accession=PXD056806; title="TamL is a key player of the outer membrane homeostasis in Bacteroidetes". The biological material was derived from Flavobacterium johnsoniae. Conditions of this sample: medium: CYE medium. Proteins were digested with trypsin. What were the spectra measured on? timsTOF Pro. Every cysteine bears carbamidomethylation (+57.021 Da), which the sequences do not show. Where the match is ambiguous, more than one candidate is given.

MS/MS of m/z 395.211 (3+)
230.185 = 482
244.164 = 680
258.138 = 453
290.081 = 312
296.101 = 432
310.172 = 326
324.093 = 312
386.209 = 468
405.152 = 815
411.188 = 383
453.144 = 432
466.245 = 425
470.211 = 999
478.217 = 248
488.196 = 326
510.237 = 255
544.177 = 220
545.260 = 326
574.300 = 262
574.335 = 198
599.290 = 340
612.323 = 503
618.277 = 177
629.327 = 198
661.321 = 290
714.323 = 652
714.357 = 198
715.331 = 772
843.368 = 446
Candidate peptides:
- LVKEPFCYK [almost certain, 99%]
Theoretical neutral mass: 1182.6107 Da
Source protein: L-threonylcarbamoyladenylate synthase (SAMN05444388_105257, A0A1M5P792)
Location: 113-121
Precursor neutral mass: 1182.611 Da
Stretches of unproven order: L1-K3, P5-F6, Y8-K9
Interpreted peaks: [(310.172, "y2"), (470.211, "y3"), (714.323, "y5"), (843.368, "y6")]